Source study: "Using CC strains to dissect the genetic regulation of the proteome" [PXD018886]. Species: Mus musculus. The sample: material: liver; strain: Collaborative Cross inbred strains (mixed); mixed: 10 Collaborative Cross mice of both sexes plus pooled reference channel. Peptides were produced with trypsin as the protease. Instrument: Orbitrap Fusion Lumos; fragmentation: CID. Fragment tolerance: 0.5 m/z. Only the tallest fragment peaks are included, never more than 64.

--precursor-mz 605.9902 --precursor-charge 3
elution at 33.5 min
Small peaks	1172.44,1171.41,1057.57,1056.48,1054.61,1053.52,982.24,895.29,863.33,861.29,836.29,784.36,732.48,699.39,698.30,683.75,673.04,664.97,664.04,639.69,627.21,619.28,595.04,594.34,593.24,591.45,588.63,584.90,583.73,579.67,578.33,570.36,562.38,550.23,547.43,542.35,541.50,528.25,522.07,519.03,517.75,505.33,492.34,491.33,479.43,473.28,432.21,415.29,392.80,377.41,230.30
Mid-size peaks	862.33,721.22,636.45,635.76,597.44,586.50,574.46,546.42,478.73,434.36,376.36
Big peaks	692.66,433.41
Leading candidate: (tmt)-SSMYSQEEVLGK(tmt)
Assignment confidence: 90%
Competing matches: none found
Molecular formula: C73[13C]8H132N16[15N]2O26S | Calculated mass: 1814.9490 Da | Mass error: -0.1 ppm | Share of listed intensity explained: 53% | Bond coverage: 5 of 11 | Protein match: Nuclear pore complex protein Nup133 (Nup133, Q8R0G9) | Location: 746-757 | Protein's organism: Mus musculus | Precursor neutral mass: 1814.949 Da | Order not fixed by the main ion series: S1-E7
Fragment matches: 376.36 -> y1+; 377.41 -> y1+ M+1; 433.41 -> y2+; 434.36 -> y2+ M+1; 522.07 -> b7++; 546.42 -> y3+; 547.43 -> y3+ M+1; 586.50 -> b8++; 635.76 -> b9++; 692.66 -> b10++; 721.22 -> b11++